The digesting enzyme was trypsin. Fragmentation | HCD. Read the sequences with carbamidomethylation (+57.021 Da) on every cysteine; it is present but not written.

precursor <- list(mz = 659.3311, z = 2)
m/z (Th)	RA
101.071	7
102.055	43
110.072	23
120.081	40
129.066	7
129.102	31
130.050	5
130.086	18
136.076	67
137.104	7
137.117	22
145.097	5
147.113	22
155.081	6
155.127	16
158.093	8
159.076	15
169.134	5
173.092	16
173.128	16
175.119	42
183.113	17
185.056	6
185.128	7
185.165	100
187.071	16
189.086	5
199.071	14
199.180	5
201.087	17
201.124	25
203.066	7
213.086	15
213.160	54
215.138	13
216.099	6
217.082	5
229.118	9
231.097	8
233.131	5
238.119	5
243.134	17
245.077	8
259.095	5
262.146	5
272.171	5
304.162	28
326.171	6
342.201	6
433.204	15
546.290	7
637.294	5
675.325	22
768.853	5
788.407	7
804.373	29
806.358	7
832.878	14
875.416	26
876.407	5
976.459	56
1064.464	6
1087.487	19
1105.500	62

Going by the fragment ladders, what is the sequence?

For the precursor at m/z 659.3311 in charge state 2+, the neutral mass is 1316.648 Da.

Series: y; read from: C-terminus; start: water plus a proton (19.018):
y1 175.119: +156.101 = R
y2 304.162: +129.043 = E
y3 433.204: +129.042 = a mass that would fit E
y4 546.290: +113.086 = L/I
y5 675.325: +129.035 = E
y6 804.373: +129.048 = E
y7 875.416: +71.043 = A
y8 976.459: +101.043 = T
y9 1105.500: +129.041 = E
MH+ - last y ion: 212.15 = a gap that may be L/I + V (this step gives no order)

b ions, from the N-terminus, starting at a proton (1.007):
b2 213.160: +212.153 = a gap that may be L/I + V (this step gives no order)
b3 342.201: +129.041 = E

So far the sequence reads [212.153 Da]ETAEEL[129.042 Da]ER, with masses in place of the unread parts. Read L as L or I.

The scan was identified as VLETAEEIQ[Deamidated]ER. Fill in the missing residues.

VL weighs 212.152, for the gap of 212.153.
Q[Deamidated] weighs 129.043, for the gap of 129.042.
Its calculated mass is 1316.646 Da, and the precursor gives 1316.648.

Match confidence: high, 99%
Explained peaks:
mz,ion
102.055,imm. E
145.097,internal TA-CO
155.081,internal TA-H2O
158.093,y1-NH3
173.092,internal TA
175.119,y1
185.165,a2
201.087,internal AE
213.086,internal ET-H2O
213.160,b2
215.138,internal LE-CO
231.097,internal ET
243.134,internal LE
304.162,y2
342.201,b3
433.204,y3
546.290,y4
675.325,y5
804.373,y6
875.416,y7
976.459,y8
1087.487,y9-H2O
1105.500,y9